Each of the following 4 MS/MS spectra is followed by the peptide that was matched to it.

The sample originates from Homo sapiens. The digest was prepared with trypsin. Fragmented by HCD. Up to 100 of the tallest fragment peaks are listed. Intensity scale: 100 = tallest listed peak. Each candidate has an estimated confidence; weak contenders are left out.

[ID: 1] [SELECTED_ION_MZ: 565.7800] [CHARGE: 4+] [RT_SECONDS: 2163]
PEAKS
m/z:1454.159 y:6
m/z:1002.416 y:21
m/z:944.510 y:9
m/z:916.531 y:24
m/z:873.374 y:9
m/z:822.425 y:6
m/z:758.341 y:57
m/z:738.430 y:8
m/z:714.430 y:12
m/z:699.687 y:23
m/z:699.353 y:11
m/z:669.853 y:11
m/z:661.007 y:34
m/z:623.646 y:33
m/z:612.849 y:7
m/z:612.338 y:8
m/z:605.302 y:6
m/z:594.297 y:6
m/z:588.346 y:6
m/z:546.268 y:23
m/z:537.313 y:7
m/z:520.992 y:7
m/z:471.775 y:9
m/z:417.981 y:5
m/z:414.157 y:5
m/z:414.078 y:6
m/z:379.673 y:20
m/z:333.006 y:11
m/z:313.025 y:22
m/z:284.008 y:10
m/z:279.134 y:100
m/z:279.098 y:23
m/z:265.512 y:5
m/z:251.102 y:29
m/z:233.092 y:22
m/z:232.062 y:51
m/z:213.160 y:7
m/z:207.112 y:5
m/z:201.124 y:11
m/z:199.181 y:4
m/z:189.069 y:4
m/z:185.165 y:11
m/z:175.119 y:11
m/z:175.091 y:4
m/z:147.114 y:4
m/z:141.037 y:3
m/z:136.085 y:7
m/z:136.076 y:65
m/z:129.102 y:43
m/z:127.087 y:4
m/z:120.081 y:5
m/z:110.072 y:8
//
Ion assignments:
136.08	Y immonium
175.12	y_1
251.10	a_2
279.10	b_2
379.67	y_7++
546.27	y_5
594.30	y_16+++
661.01	y_18+++
699.35	y_19+++
699.69	y_19+++ 13C
758.34	y_7
873.37	y_8
1002.42	y_9
Matches:
#1 YDLSGRPLNIKEDPDGENAR isolated at M+1	85%
Chemical formula: C95H151N29O35
Source protein: Myelin expression factor 2 (MYEF2, Q9P2K5)
Precursor neutral mass: 2259.091 Da (M+1 peak)

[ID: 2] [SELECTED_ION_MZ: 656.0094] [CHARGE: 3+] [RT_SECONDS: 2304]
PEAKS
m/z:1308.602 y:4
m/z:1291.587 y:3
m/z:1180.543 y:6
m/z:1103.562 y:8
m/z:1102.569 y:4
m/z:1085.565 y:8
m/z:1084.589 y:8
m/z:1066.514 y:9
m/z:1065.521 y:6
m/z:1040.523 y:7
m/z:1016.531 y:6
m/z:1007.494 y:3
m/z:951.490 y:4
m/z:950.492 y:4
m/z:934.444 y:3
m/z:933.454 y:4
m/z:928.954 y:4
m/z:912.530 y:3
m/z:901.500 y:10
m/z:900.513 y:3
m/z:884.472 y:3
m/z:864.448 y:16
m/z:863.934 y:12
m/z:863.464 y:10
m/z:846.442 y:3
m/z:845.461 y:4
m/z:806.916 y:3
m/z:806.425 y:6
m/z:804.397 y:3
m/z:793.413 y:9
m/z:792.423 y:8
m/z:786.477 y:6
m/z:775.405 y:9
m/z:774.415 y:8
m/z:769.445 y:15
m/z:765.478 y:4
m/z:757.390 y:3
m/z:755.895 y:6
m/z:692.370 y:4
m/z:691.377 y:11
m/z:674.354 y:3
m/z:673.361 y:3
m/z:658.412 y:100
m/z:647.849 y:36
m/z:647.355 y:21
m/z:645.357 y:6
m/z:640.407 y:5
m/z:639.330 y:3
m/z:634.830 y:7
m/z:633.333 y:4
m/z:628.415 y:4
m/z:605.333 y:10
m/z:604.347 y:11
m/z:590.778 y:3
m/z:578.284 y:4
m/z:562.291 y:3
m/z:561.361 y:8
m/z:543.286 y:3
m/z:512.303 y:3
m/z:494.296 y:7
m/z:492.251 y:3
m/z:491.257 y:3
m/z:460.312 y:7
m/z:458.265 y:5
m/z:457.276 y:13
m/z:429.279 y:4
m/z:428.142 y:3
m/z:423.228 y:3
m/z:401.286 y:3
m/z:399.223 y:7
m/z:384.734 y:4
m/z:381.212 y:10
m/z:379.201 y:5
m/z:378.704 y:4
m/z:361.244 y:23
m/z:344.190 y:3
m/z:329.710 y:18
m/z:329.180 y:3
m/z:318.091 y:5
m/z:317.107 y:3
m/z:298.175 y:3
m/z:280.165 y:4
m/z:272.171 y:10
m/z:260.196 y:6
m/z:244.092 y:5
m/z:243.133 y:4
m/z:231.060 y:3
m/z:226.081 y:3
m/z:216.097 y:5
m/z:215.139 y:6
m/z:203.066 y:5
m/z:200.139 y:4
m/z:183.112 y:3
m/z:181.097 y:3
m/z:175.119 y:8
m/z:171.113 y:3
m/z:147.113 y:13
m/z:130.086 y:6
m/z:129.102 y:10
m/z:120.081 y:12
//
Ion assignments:
120.08	F immonium
129.10	y_1-H2O
130.09	y_1-NH3
147.11	y_1
203.07	int SD
215.14	int TI
216.10	int SQ
231.06	int DN(+0.98)
244.09	int N(+0.98)Q
260.20	y_2
280.17	int PTV-H2O
298.18	int PTV
318.09	int SDN(+0.98)
329.18	int SQI
329.71	y_6++
344.19	b_3
361.24	y_3
384.73	y_7-H2O++
399.22	int PTVT
423.23	b_8-H2O++
429.28	a_4
457.28	b_4
460.31	y_4
512.30	int PTVTI
561.36	y_5
590.78	b_11++
604.35	b_5
640.41	y_6-H2O
658.41	y_6
673.36	b_6-H2O
674.35	b_6-NH3
691.38	b_6
769.45	y_7-NH3
774.42	b_7-H2O
775.41	b_7-NH3
786.48	y_7
792.42	b_7
846.44	b_8-NH3
863.46	b_8
884.47	y_8-NH3
901.50	y_8
950.49	b_9
951.49	b_9 13C
1016.53	y_9
1065.52	b_10
1103.56	y_10
1180.54	b_11
1291.59	b_12-NH3
1308.60	b_12
Matches:
#1 KSQIFSTASDN(+0.98)QPTVTIK	99%
Chemical formula: C85H140N22O31
Mass error: +0.4 ppm
Source protein: Endoplasmic reticulum chaperone BiP (HSPA5, P11021)
Precursor neutral mass: 1965.006 Da

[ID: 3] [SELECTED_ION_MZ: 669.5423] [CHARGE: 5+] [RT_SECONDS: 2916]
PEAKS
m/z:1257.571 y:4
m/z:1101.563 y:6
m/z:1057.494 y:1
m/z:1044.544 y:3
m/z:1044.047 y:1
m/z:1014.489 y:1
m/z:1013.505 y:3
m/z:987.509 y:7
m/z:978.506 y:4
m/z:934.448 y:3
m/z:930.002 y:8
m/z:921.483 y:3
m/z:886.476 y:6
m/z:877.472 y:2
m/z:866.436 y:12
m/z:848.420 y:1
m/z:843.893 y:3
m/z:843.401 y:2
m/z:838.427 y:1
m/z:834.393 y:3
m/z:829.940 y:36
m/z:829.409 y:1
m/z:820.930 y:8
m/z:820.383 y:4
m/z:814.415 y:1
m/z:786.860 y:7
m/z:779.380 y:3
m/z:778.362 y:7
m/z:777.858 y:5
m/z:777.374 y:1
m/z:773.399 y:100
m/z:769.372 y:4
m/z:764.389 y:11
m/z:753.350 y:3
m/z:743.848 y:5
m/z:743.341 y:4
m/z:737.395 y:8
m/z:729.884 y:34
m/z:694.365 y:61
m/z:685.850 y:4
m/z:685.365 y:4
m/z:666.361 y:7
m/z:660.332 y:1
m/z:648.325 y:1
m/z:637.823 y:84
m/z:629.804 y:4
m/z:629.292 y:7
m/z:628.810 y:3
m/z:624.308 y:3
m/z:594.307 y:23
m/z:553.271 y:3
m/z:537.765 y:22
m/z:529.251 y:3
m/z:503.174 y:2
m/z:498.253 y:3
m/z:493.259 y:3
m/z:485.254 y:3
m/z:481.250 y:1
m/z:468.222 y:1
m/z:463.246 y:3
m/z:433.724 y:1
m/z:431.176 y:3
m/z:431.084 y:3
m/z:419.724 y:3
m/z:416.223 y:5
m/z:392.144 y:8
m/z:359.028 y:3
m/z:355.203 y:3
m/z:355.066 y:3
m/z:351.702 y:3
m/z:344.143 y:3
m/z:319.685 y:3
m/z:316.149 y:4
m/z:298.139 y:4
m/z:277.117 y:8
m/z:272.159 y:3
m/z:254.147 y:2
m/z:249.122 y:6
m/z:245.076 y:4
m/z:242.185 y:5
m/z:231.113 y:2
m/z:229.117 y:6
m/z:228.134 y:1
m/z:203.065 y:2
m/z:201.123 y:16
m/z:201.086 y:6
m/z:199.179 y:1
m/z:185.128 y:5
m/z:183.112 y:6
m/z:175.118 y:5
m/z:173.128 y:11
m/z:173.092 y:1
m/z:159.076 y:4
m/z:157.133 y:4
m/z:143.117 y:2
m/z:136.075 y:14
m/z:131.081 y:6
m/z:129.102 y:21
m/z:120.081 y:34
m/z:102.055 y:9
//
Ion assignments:
102.06	E immonium
120.08	F immonium
131.08	int SA-CO
136.08	Y immonium
157.13	int AL-CO
159.08	int SA
173.09	int AE-CO
173.13	int SL-CO
175.12	y_1
183.11	int SL-H2O
185.13	int AL
201.09	int AE
201.12	int SL
203.07	int DS
228.13	int LN
229.12	int DL
242.19	b_2
245.08	int ED
249.12	int EF-CO
254.15	int LSA-H2O
272.16	int LSA
277.12	int EF
298.14	int LDS-H2O
316.15	int LDS
344.14	int DLD
351.70	y_6++
392.14	int FED
416.22	y_7++
431.18	int DLDS
433.72	b_8++
463.25	y_12+++
485.25	y_4-NH3
498.25	b_9-H2O++
529.25	y_9-NH3++
537.77	y_9++
594.31	y_10++
629.29	b_11++
637.82	y_11++
666.36	b_6
685.37	y_6-NH3
685.85	y_12-NH3++
694.37	y_12++
729.88	y_13++
737.40	b_7
743.34	b_13++
743.85	b_13++ 13C
764.39	y_14-H2O++
773.40	y_14++
777.86	b_14-H2O++
778.36	b_14-H2O++ 13C
786.86	b_14++
814.42	y_7-NH3
820.93	y_15-H2O++
829.94	y_15++
834.39	b_15-H2O++
843.40	b_15++
848.42	b_8-H2O
866.44	b_8
877.47	y_16-H2O++
886.48	y_16++
921.48	y_17-NH3++
930.00	y_17++
934.45	b_17-H2O++
978.51	y_18-H2O++
987.51	y_18++
1013.51	b_9
1044.05	y_19++
1044.54	y_19++ 13C
1057.49	y_9-NH3
1101.56	y_20++
1257.57	b_11
Matches:
#1 LKGFGYAEFEDLDSLLSALSLNEESLGNRR	99%
Chemical formula: C147H231N39O50
Mass error: +0.6 ppm
Source protein: Eukaryotic translation initiation factor 4B (EIF4B, P23588)
Precursor neutral mass: 3342.675 Da

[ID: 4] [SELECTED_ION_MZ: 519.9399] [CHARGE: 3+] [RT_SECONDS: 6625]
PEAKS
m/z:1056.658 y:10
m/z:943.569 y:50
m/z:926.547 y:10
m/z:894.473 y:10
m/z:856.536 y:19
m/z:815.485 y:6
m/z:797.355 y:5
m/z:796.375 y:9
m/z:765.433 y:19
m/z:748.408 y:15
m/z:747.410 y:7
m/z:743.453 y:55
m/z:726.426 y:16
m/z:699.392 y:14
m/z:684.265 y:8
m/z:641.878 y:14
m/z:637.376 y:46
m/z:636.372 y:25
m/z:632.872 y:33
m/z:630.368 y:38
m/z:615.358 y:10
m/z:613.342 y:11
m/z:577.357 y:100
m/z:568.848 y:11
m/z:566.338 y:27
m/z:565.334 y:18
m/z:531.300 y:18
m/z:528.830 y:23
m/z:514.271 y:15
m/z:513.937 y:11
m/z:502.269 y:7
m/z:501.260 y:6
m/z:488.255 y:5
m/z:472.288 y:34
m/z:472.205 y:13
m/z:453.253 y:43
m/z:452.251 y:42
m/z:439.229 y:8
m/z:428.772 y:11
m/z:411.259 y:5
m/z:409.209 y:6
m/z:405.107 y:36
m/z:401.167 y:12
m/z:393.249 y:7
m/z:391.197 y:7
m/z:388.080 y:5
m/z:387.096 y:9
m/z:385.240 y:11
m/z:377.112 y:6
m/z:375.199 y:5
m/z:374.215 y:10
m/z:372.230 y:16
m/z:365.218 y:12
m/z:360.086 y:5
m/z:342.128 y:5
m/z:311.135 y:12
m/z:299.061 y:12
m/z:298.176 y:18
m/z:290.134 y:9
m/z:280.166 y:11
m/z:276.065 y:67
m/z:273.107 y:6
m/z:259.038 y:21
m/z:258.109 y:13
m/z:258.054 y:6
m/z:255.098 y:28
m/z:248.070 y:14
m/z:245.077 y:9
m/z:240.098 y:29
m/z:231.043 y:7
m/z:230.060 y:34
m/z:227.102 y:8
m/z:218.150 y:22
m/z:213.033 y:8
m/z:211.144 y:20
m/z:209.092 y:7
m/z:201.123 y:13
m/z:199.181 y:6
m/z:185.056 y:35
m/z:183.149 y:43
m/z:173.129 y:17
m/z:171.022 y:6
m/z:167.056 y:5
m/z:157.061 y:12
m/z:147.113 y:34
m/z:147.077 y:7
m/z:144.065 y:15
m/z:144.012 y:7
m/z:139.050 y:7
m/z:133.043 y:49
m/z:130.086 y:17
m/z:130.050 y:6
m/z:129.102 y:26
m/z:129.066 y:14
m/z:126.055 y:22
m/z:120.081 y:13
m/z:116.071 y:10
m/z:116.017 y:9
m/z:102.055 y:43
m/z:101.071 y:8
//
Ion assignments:
102.06	E immonium
129.10	y_1-H2O
130.09	y_1-NH3
133.04	a_1
147.11	y_1
173.13	int LS-CO
183.15	int PL-CO
201.12	int LS
209.09	int EP-H2O
211.14	int PL
227.10	int EP
245.08	int DE
248.07	a_2
258.05	b_2-H2O
276.07	b_2
280.17	int PLS-H2O
298.18	int PLS
342.13	int DEP
372.23	y_6++
375.20	y_3
377.11	a_3
385.24	y_10+++
387.10	b_3-H2O
405.11	b_3
411.26	int PLSI
428.77	y_7++
472.29	y_8++
513.94	precursor-H2O+++
514.27	precursor-H2O+++ 13C
528.83	y_9++
531.30	y_4
568.85	y_10-NH3++
577.36	y_10++
613.34	y_5-NH3
630.37	y_5
632.87	y_11-H2O++
641.88	y_11++
684.27	b_6-H2O
699.39	y_12++
726.43	y_6-NH3
743.45	y_6
797.36	b_7-H2O
856.54	y_7
926.55	y_8-NH3
943.57	y_8
1056.66	y_9
Matches:
#1 C(+57.02)DEPLSILVRNNK	99%
Chemical formula: C65H112N20O22S
Mass error: -0.1 ppm
Source protein: Ubiquitin-like protein ISG15 (ISG15, P05161)
Precursor neutral mass: 1556.798 Da